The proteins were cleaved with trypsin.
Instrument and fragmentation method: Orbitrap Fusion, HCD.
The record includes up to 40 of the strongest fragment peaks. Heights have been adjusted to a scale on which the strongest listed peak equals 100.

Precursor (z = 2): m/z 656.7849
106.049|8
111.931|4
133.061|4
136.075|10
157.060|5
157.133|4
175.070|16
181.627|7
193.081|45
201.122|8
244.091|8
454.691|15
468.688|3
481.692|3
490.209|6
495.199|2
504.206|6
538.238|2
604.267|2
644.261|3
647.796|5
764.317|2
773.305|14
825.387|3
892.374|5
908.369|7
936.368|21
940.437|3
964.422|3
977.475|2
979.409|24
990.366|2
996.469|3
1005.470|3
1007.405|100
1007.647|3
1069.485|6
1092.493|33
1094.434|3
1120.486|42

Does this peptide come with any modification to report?
No modifications to list.

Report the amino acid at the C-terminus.
Serine, symbol S.

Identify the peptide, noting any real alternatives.
DQEDREYAISS
Confidence: 0.99
Alternatives: none

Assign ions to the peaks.
106.049 = y1, 136.075 = immonium Y, 175.070 = y2-H2O, 193.081 = y2, 201.122 = int(IS), 244.091 = b2, 468.688 = b7²⁺, 495.199 = b8-H2O²⁺, 504.206 = b8²⁺, 604.267 = b10²⁺, 644.261 = b5, 773.305 = b6, 908.369 = a7, 936.368 = b7, 940.437 = y8, 979.409 = a8, 990.366 = b8-NH3, 1007.405 = b8, 1069.485 = y9, 1092.493 = a9, 1120.486 = b9

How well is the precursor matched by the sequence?
Calc. m/z 656.7862, error -2.0 ppm.

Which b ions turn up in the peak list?
b2, b5, b6, b7, b8, b9 and b10.